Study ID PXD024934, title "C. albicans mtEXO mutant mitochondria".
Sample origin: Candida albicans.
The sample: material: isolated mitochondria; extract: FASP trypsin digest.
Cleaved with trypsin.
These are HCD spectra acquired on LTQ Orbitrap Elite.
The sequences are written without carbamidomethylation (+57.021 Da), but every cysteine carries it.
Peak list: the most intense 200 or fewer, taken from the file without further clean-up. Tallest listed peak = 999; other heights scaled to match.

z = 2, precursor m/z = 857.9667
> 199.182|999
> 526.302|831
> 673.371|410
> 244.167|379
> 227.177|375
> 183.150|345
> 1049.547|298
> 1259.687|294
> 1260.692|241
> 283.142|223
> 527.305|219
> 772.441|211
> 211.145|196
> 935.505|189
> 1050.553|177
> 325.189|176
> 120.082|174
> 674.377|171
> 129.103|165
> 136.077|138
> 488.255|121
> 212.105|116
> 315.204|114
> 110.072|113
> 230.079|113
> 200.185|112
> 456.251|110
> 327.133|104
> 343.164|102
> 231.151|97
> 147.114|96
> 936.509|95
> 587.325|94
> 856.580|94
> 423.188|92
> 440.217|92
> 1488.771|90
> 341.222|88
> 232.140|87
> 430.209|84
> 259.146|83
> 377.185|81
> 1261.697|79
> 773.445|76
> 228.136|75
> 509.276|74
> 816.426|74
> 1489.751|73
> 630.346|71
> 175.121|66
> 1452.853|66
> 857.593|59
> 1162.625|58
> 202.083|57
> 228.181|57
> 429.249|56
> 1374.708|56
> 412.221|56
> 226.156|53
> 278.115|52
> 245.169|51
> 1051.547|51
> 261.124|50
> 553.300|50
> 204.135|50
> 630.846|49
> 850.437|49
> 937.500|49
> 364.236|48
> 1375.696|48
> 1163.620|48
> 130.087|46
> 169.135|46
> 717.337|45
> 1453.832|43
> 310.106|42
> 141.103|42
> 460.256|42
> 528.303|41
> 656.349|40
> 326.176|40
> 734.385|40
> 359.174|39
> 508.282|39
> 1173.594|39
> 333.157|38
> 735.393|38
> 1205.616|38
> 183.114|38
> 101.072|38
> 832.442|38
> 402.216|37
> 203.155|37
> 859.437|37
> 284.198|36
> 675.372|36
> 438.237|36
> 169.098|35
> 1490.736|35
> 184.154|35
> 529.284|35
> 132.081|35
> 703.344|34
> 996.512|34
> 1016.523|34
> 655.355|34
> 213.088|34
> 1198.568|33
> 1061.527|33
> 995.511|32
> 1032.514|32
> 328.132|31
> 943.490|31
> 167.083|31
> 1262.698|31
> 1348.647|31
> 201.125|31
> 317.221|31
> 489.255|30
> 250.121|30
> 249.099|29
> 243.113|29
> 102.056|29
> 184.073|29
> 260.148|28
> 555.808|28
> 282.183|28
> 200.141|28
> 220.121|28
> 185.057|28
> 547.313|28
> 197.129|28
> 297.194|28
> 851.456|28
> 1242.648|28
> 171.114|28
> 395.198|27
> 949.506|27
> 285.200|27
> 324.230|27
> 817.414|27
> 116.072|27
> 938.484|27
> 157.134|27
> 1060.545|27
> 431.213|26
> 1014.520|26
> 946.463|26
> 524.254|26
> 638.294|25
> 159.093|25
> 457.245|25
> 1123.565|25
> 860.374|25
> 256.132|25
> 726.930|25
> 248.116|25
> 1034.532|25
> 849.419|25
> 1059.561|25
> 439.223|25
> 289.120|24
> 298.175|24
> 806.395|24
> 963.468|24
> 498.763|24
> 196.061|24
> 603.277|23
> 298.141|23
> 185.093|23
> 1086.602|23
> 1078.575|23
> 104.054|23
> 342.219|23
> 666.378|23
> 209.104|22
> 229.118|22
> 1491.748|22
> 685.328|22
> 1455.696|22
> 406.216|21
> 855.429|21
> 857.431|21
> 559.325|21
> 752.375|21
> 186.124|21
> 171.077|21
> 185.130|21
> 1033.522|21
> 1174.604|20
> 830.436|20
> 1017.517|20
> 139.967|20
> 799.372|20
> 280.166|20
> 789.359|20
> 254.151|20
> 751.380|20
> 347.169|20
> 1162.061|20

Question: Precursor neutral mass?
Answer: Computed: 1713.919 Da. Method: (m/z − 1.00728) × 2.

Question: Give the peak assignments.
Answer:
y1+: 147.114
y2+: 244.167
y3+: 315.204
y4+: 429.249
y5+: 526.302
y6+: 673.371
y7+: 772.441
y8+: 935.505
y9+: 1049.547
y10+: 1162.625
y11+: 1259.687
y11++: 630.346
y12+: 1374.708
y13+: 1488.771
b2+: 227.177
b3+: 341.222
b4+: 456.251
b5+: 553.300
b8+: 943.490
y1-H2O+: 129.103
y1-NH3+: 130.087
y2-H2O+: 226.156
y3-H2O+: 297.194
y3-NH3+: 298.175
y4-NH3+: 412.221
y5-NH3+: 509.276
y6-NH3+: 656.349
y9-NH3+: 1032.514
y11-NH3+: 1242.648
b4-H2O+: 438.237
b4-NH3+: 439.223
a2+: 199.182
internal AP-CO: 141.103
internal AP: 169.098
internal PI-CO: 183.150
internal DP-CO: 185.093
internal IN-CO: 200.141
internal ND-CO: 202.083
internal PI: 211.145
internal PN: 212.105
internal DP: 213.088
internal IN: 228.136
internal ND: 230.079
internal NY-CO: 250.121
internal NY: 278.115
internal PNA: 283.142
internal PIN: 325.189
internal DPI: 326.176
internal NDP: 327.133
internal IND: 343.164
internal FPN: 359.174
internal NYV: 377.185
internal FPNA: 430.209
internal INDP: 440.217
internal PINY: 488.255
internal NYVF: 524.254
internal PINYV: 587.325
immonium F: 120.082
immonium Y: 136.077
internal PI-CO iso1: 184.154
a2+ iso1: 200.185
b2+ iso1: 228.181
y2+ iso1: 245.169
internal FPNA iso1: 431.213
internal PINY iso1: 489.255
y5+ iso1: 527.305
y5+ iso2: 528.303
y11++ iso1: 630.846
y6+ iso1: 674.377
y7+ iso1: 773.445
y8+ iso1: 936.509
y9-NH3+ iso1: 1033.522
y9-NH3+ iso2: 1034.532
y9+ iso1: 1050.553
y9+ iso2: 1051.547
y10+ iso1: 1163.620
y11+ iso1: 1260.692
y11+ iso2: 1261.697
y11+ iso3: 1262.698

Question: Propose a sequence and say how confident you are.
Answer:
  LINDPINYVFPNAPK: 99%

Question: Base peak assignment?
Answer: The ion at m/z 199.182 is a2+, corresponding to the first 2 residues (LI), charge 1+, minus CO.